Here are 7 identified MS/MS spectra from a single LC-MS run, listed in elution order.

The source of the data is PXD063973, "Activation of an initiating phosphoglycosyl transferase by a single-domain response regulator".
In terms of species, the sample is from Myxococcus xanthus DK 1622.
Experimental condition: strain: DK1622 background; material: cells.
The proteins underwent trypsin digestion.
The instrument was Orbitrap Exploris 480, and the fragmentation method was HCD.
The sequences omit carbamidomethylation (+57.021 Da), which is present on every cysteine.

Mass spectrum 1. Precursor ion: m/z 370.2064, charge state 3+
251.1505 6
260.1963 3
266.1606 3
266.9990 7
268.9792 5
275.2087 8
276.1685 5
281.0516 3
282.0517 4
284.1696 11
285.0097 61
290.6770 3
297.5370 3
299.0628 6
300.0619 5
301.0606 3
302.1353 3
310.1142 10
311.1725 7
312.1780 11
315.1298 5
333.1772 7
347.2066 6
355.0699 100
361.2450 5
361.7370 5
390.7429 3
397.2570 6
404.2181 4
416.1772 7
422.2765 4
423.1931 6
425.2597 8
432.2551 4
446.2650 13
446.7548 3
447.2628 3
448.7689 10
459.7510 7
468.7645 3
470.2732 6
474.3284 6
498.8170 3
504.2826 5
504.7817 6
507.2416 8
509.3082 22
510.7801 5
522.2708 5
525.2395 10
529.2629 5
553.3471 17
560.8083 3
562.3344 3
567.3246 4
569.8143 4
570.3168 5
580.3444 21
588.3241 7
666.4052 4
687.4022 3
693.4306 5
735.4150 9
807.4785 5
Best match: TAENIASFKK (confidence 99%)
Explained peaks:
275.21	y2
290.68	y5^2
302.14	b3
416.18	b4
422.28	y3
459.75	y8-H2O^2
468.76	y8^2
504.28	y9^2
504.78	y9^2 M+1
509.31	y4
529.26	b5
562.33	y5-H2O
580.34	y5
693.43	y6
807.48	y7
Probably mixed in: GHDIVYIHR (3+), giving b3 310.11, y2 312.18, y3 425.26, b5 522.27, y4 588.32

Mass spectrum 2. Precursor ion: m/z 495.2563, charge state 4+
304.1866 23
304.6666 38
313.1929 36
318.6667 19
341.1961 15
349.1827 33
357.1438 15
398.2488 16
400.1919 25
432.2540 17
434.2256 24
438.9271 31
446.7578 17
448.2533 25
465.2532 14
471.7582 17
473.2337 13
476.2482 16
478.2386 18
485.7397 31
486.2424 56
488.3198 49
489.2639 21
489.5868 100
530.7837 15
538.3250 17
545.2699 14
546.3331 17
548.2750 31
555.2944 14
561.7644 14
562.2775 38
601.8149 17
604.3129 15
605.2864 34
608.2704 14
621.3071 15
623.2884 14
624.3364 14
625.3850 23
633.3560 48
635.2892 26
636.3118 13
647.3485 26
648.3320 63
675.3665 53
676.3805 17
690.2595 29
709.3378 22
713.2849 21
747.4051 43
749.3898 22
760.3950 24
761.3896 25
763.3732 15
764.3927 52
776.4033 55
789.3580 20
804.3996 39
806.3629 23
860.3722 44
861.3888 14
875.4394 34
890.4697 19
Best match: AGRDVHLMAHSQGGLVSSR (confidence 90%)
Explained peaks:
318.67	b6^2
349.18	y3
400.19	b4
448.25	y4
473.23	b14^3
476.25	b9^2
636.31	b6
675.37	y7
709.34	b14^2
890.47	y9

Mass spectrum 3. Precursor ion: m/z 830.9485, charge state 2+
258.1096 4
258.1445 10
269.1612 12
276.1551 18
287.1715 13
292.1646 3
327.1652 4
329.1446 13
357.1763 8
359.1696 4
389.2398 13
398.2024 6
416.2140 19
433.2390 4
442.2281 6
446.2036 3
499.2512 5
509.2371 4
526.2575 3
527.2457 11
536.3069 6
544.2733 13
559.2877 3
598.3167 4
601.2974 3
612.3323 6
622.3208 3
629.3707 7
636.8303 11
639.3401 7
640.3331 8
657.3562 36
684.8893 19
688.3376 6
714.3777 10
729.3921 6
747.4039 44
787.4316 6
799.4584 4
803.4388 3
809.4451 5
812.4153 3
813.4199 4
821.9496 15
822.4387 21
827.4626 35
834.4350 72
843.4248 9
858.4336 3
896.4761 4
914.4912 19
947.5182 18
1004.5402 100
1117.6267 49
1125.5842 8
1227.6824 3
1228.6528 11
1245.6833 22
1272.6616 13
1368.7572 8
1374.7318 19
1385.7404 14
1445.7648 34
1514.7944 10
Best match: SKAEQLGISPNFLEK (confidence 99%)
Explained peaks:
258.11	int. EQ
258.14	y2-H2O
269.16	b3-H2O
276.16	y2
287.17	b3
329.14	int. AEQ
359.17	int. PNF
389.24	y3
398.20	b4-H2O
416.21	b4
442.23	int. AEQL
446.20	int. SPNF
526.26	b5-H2O
527.25	b5-NH3
536.31	y4
544.27	b5
601.30	int. PNFLE
636.83	b12^2
639.34	b6-H2O
640.33	b6-NH3
657.36	b6
714.38	b7
729.39	y6-H2O
747.40	y6
787.43	y14^2
809.45	b8-H2O
821.95	precursor-H2O^2
822.44	precursor-NH3^2
827.46	b8
834.44	y7
896.48	b9-H2O
914.49	b9
947.52	y8
1004.54	y9
1117.63	y10
1125.58	b11
1227.68	y11-H2O
1228.65	y11-NH3
1245.68	y11
1272.66	b12
1374.73	y12
1385.74	b13
1445.76	y13
1514.79	b14

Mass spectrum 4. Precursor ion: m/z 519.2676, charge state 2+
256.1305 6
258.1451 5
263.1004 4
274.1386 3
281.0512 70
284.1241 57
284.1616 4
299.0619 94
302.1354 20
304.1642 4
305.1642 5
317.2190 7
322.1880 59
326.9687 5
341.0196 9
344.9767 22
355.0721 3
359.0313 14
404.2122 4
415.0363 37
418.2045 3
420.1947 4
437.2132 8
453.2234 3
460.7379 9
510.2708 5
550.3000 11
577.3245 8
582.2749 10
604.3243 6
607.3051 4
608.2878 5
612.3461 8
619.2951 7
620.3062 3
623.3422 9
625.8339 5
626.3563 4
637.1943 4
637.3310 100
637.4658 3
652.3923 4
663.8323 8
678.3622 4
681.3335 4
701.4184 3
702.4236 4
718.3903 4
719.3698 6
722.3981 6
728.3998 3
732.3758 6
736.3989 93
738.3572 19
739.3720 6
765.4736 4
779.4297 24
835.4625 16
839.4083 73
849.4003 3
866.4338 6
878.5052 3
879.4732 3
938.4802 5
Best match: DSVVSIDFR (confidence 99%)
Explained peaks:
263.10	int. DF
274.14	a3
284.12	b3-H2O
302.14	b3
305.16	y2-NH3
322.19	y2
437.21	y3
550.30	y4
620.31	y5-NH3
637.33	y5
718.39	y6-H2O
719.37	y6-NH3
736.40	y6
835.46	y7

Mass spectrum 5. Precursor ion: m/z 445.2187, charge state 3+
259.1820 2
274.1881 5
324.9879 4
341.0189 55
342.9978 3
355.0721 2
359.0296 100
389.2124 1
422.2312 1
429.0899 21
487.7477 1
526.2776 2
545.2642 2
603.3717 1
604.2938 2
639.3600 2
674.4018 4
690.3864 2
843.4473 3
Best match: MLDMGFIHDVR (confidence 90%)
Explained peaks:
274.19	y2
389.21	y3
422.23	y7^2
487.75	y8^2
526.28	y4
545.26	y9^2
639.36	y5
843.45	y7

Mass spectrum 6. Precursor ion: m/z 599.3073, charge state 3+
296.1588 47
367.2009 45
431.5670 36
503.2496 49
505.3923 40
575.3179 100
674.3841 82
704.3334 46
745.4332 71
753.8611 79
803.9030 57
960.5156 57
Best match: [Gln->pyro-Glu]-QAIAQEVEQAAVEATVR (confidence 90%)
Explained peaks:
296.16	b3
367.20	b4
575.32	y5
674.38	y6
745.43	y7

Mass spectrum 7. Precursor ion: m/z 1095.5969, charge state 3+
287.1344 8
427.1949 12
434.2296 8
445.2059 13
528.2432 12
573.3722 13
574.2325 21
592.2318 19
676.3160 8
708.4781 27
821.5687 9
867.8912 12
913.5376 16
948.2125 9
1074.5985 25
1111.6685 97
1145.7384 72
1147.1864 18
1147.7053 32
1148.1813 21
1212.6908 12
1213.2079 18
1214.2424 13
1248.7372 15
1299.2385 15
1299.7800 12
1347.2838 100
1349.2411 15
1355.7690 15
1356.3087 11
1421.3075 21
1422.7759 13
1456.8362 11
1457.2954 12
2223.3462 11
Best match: GSAASAM[Oxidation]PTAMAPPGLINKEDIPQVLPILPLR (confidence 90%)
Explained peaks:
287.13	b4
427.19	b6-H2O
445.21	b6
528.24	b7-CH4SO
573.37	y10^2
574.23	b7-H2O
592.23	b7
708.48	y6
821.57	y7
1111.67	y20^2
1145.74	y10
1147.19	y21^2
1212.69	y22^2
1347.28	y25^2